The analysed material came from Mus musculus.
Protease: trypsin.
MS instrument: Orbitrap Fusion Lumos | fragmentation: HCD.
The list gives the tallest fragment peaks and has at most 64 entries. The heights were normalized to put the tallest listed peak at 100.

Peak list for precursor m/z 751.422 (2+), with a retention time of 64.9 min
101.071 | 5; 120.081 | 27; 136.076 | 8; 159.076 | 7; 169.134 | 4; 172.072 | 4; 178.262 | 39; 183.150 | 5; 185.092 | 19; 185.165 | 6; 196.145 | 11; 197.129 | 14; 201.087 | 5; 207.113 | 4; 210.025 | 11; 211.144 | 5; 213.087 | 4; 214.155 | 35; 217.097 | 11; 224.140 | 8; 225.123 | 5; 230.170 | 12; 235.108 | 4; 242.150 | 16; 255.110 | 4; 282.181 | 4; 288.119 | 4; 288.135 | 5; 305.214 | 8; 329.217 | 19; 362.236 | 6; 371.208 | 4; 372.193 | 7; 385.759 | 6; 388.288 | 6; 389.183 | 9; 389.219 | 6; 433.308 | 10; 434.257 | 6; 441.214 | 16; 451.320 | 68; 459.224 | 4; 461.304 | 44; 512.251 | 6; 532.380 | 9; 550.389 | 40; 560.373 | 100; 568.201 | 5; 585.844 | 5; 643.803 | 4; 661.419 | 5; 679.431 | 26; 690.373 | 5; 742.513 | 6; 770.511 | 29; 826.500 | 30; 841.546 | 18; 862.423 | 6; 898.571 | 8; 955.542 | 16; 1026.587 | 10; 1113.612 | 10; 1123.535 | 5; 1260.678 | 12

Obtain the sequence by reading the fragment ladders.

Precursor m/z 751.422 at 2+ works out to 1500.829 Da neutral mass.

With water plus a proton (19.018) as the starting point, the y ladder from the C-terminus reads:
y1 451.320: +432.302 = K(+304.21)
y2 550.389: +99.069 = V
y3 679.431: +129.042 = E
y4 826.500: +147.069 = F
y5 955.542: +129.042 = E
y6 1026.587: +71.045 = A
y7 1113.612: +87.025 = S
y8 1260.678: +147.066 = F
From the final y ion to the whole peptide (MH+): 241.16 = tentatively L/I + Q, order unknown

b ladder (N-terminus first), start = proton (1.007):
b2 242.150: +241.143 = tentatively L/I + Q, order unknown
b3 389.219: +147.069 = F

These singly charged ions give only part of the sequence: [241.143]FSAEFEVK(+304.21).

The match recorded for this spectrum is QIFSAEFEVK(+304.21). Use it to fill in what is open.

241.143 = QI (calculated 241.143)
The peptide's calculated mass is 1500.815 Da.

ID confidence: 90%
Peak identities:
  451.320 y1
  550.389 y2
  214.155 a2
  826.500 y4
  120.081 imm(F)
  679.431 y3
  242.150 b2
  955.542 y5
  1260.678 y8
  1113.612 y7
  433.308 y1-H2O
  1026.587 y6
  532.380 y2-H2O
  305.214 tag ion
  224.140 b2-H2O
  372.193 b3-NH3
  389.219 b3
  661.419 y3-H2O
  101.071 a1
  225.123 b2-NH3
  371.208 b3-H2O
  459.224 b4-NH3
  288.119 int. SAE